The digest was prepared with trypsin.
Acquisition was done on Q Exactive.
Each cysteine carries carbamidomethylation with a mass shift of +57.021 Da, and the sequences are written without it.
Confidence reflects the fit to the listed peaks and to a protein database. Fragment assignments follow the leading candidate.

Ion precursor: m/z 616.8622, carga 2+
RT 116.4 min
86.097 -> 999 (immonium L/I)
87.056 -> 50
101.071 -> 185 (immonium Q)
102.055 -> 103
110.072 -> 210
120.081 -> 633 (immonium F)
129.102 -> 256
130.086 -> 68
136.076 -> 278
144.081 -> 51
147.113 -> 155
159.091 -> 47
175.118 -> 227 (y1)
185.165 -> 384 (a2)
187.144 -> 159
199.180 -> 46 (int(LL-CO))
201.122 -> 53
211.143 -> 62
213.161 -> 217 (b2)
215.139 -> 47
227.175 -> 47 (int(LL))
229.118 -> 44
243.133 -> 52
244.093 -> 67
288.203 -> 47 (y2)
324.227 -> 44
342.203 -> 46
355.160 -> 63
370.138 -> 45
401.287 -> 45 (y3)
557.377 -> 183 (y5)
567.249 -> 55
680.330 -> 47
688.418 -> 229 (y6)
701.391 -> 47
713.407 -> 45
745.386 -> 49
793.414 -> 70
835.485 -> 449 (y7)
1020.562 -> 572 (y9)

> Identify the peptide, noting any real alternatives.
VLGQFMGVLLR 0.99

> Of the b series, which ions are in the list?
b2.